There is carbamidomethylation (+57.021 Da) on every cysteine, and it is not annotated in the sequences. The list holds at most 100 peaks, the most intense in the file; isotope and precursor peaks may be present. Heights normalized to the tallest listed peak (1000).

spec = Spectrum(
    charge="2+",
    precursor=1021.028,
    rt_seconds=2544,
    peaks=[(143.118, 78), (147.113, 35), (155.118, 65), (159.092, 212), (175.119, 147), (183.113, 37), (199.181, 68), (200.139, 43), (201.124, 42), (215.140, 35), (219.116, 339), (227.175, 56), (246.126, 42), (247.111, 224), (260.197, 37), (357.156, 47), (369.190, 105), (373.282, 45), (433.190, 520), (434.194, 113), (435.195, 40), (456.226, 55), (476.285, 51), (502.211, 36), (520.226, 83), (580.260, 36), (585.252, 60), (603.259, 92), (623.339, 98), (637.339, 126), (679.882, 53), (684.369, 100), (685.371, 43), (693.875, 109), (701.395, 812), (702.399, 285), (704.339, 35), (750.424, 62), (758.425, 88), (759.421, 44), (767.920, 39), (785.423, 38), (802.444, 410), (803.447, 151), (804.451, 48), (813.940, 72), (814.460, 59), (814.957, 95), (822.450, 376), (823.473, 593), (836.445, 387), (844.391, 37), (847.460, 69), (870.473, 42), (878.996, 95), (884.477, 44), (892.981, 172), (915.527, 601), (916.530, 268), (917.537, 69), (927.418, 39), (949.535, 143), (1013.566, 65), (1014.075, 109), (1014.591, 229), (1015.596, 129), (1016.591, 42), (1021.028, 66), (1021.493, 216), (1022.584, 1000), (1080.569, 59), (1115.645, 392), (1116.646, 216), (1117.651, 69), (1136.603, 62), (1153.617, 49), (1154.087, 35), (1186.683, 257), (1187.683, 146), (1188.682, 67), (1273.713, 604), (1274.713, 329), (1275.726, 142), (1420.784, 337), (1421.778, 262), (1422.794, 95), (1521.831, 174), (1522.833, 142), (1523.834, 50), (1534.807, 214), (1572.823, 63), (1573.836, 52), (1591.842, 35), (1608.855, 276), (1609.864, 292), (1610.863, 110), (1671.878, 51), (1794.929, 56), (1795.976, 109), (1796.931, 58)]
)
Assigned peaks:
701.395 y7
1273.713 y13
915.527 y9
433.190 b3
802.444 y8
1115.645 y11
219.116 a2
1420.784 y14
1274.713 y13 M+1
1609.864 y16 M+1
702.399 y7 M+1
1608.855 y16
916.530 y9 M+1
1421.778 y14 M+1
1186.683 y12
1014.591 y10
247.111 b2
1116.646 y11 M+1
159.092 imm W
1521.831 y15
803.447 y8 M+1
175.119 y1
1187.683 y12 M+1
1275.726 y13 M+2
1522.833 y15 M+1
1015.596 y10 M+1
434.194 b3 M+1
1610.863 y16 M+2
369.190 b3-CH4SO
684.369 y7-NH3
603.259 b5-H2O
520.226 b4
917.537 y9 M+2
1117.651 y11 M+2
1188.682 y12 M+2
1021.028 parent++
1794.929 y17
456.226 b4-CH4SO
476.285 y4
1523.834 y15 M+2
804.451 y8 M+2
685.371 y7-NH3 M+1
201.124 internal TV
1016.591 y10 M+2
435.195 b3 M+2
785.423 y8-NH3
183.113 b2-CH4SO
502.211 b4-H2O
704.339 b6-CH4SO
215.140 internal LT
1591.842 y16-NH3
Suggested sequence: M[Oxidation]VWSTFSATVLTPGATVTR
Reliability: very strong
Chemical formula: C91H145N23O28S
Intensity explained: 62%
Bond coverage: 13 of 18
Precursor neutral mass: 2040.041 Da

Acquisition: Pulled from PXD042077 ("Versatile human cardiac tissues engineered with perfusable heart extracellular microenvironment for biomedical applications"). Sample: Sus scrofa domesticus. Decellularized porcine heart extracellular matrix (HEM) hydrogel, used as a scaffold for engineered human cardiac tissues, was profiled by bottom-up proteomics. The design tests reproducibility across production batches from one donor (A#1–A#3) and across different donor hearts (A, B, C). Experimental condition: material: decellularized heart extracellular matrix hydrogel. The proteins underwent trypsin digestion. MS instrument: Q Exactive HF | fragmentation: HCD.